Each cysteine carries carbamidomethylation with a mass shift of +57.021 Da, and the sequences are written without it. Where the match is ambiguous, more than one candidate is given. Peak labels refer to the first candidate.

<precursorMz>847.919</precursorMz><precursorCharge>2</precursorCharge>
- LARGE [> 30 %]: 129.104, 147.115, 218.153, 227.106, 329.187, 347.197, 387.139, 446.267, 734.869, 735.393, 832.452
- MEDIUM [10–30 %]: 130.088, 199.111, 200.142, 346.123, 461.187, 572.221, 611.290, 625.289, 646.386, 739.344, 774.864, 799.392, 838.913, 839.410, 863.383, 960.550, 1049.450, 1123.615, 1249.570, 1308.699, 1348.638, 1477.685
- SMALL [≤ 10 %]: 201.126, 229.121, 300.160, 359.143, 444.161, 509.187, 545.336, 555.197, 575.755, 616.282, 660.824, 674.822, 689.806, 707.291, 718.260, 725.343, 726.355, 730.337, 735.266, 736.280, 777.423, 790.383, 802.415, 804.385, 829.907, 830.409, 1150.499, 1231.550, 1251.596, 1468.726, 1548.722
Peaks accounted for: 129.10 (y1-H2O) | 130.09 (y1-NH3) | 147.12 (y1) | 199.11 (a2) | 200.14 (y2-H2O) | 201.13 (y2-NH3) | 218.15 (y2) | 227.11 (b2) | 229.12 (internal VE) | 300.16 (internal VEA) | 329.19 (y3-H2O) | 346.12 (internal CGQ) | 347.20 (y3) | 359.14 (a3) | 387.14 (b3) | 444.16 (b4) | 446.27 (y4) | 509.19 (internal CGQY) | 545.34 (y5) | 555.20 (b5-NH3) | 572.22 (b5) | 575.76 (b10^2+) | 616.28 (b11-H2O^2+) | 625.29 (b11^2+) | 646.39 (y6) | 674.82 (b12^2+) | 718.26 (b6-NH3) | 726.36 (y13-NH3^2+) | 730.34 (b13-H2O^2+) | 734.87 (y13^2+) | 739.34 (b13^2+) | 774.86 (b14^2+) | 790.38 (y14-H2O^2+) | 799.39 (y14^2+) | 832.45 (y8) | 838.91 (prec-H2O^2+) | 839.41 (prec-NH3^2+) | 863.38 (b7) | 960.55 (y9) | 1049.45 (b9) | 1123.62 (y10) | 1150.50 (b10) | 1231.55 (b11-H2O) | 1249.57 (b11) | 1308.70 (y12) | 1348.64 (b12) | 1468.73 (y13) | 1477.69 (b13) | 1548.72 (b14)
Candidate peptides:
- PECGQYKGETVVEAK | 99%
Calculated mass: 1693.7981 Da | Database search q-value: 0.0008 | Measured neutral mass: 1693.823 Da

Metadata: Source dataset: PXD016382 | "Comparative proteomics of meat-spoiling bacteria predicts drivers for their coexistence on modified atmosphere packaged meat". Sample conditions: material: bacterial cells; medium: meat simulation medium; time: exponential growth phase. The proteins were cleaved with trypsin. Tandem mass spectra were obtained on Q Exactive HF-X by means of HCD fragmentation.